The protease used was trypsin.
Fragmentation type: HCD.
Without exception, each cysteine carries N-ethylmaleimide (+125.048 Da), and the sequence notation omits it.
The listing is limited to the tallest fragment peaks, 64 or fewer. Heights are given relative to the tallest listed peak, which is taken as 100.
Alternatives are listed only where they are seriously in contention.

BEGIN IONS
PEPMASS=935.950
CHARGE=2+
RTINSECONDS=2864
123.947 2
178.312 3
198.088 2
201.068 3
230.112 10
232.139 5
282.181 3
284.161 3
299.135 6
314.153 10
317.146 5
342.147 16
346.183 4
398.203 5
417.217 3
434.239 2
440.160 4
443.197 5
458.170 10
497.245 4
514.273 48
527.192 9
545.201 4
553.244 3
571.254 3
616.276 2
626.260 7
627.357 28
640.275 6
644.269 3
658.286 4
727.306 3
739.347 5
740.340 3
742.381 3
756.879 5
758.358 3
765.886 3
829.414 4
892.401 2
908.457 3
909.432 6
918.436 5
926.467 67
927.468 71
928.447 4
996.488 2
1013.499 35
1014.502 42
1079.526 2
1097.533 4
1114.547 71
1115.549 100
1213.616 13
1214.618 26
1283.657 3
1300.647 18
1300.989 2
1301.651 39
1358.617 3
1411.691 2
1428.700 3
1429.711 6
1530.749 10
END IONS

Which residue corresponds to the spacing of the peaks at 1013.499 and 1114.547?
Peak-to-peak difference 101.048; matches threonine (T), residue mass 101.048.

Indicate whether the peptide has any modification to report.
No, nothing to report.

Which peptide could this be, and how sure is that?
ICTQSVTSPSDLPANGR (very high, 99%)

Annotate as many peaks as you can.
230.112 int TQ, 232.139 y2, 282.181 int LPA, 299.135 int TQS-H2O, 314.153 a2, 317.146 int TQS, 342.147 b2, 346.183 y3, 417.217 y4, 440.160 int CTQ-H2O, 443.197 b3, 458.170 int CTQ, 497.245 y5-NH3, 514.273 y5, 545.201 int CTQS, 553.244 b4-H2O, 571.254 b4, 627.357 y6, 640.275 b5-H2O, 658.286 b5, 739.347 b6-H2O, 742.381 y7, 829.414 y8, 908.457 y9-H2O, 926.467 y9, 927.468 y9 isotope, 1013.499 y10, 1014.502 y10 isotope, 1114.547 y11, 1213.616 y12, 1300.647 y13, 1411.691 y14-NH3, 1428.700 y14

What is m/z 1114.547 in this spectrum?
It is y11 at m/z 1114.547: the last 11 residues (TSPSDLPANGR), charge 1+.

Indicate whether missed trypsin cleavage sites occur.
It has none.